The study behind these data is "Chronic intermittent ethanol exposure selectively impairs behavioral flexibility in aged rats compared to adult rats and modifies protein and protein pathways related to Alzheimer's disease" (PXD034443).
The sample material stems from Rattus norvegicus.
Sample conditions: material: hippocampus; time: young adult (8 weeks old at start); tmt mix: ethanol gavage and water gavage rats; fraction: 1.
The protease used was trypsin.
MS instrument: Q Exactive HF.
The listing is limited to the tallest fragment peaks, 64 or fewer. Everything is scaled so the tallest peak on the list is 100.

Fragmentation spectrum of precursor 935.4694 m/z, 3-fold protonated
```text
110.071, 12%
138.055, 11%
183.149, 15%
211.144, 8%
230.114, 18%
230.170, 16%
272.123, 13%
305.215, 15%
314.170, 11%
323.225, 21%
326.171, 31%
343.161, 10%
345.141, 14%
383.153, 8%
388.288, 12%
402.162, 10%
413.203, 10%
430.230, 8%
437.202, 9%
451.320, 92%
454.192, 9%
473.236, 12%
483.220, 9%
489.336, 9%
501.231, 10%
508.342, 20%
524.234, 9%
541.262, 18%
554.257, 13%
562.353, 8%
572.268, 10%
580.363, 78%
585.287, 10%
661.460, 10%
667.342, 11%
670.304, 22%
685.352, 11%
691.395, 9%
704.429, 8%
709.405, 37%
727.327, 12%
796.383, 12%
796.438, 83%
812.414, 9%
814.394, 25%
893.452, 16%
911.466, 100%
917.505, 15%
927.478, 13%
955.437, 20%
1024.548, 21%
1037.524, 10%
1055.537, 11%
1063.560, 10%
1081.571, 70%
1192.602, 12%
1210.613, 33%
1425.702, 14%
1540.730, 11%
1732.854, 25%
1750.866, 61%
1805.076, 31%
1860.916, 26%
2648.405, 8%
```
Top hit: TQDGVALEIQPLNSQEGLDSEEK[TMTpro]
Conf.: 0.90
Competing matches: none
Molecular formula: C112[13C]7H195N29[15N]2O46
Theoretical neutral mass: 2803.4048 Da
Matched intensity: 68%
Bonds covered: 18 of 22
Measured neutral mass: 2803.386 Da
Peak identities: 911.466 = y5, 451.320 = y1, 796.438 = y4, 580.363 = y2, 1081.571 = y7, 709.405 = y3, 1210.613 = y8, 1860.916 = y14-NH3, 814.394 = b8, 1732.854 = y13-NH3, 1024.548 = y6, 230.114 = b2, 893.452 = y5-H2O, 183.149 = internal-PL-CO, 305.215 = intact tag, 345.141 = b3, 1425.702 = y10, 554.257 = b6-H2O, 927.478 = b9, 272.123 = internal-DGV, 796.383 = b8-H2O, 1192.602 = y8-H2O, 473.236 = a5, 1055.537 = b10, 667.342 = b7-H2O, 314.170 = internal-ALE, 685.352 = b7, 402.162 = b4, 572.268 = b6, 1063.560 = y7-H2O, 343.161 = internal-DGVA, 501.231 = b5, 1037.524 = b10-H2O, 691.395 = y3-H2O, 483.220 = b5-H2O, 211.144 = internal-PL, 562.353 = y2-H2O